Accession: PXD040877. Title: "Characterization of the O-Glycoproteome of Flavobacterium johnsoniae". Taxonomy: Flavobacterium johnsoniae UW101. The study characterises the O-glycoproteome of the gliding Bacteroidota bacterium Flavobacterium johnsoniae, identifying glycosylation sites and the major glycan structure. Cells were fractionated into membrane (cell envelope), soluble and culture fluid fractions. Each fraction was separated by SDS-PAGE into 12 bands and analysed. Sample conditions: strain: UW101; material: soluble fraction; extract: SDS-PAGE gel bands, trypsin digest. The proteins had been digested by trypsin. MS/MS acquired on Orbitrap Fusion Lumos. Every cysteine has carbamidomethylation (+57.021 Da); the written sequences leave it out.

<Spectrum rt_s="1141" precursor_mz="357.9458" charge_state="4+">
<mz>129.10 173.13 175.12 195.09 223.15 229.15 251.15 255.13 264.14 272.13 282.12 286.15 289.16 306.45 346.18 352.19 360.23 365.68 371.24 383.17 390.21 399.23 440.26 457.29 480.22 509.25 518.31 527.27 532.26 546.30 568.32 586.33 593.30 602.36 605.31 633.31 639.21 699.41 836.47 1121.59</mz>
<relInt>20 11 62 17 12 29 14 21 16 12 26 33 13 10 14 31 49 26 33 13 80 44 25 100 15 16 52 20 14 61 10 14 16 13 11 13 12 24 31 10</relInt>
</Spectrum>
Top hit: PTSGHIHLEPGKR, 0.99
Precursor error: -6.5 ppm | Share of listed intensity explained: 42% | Protein: Probable ATP-binding protein YbiT (Fjoh_4550, A5FB71) | Position in protein: 53-65 | Protein's organism: Flavobacterium johnsoniae
Fragment annotation: y1 175.12, y4++ 229.15, SGH internal 282.12, y3 360.23, b7++ 365.68, TSGH internal 383.17, y4-NH3 440.26, y4 457.29, b5 480.22, y5-H2O 568.32, y5 586.33, b6 593.30, y6 699.41, y7 836.47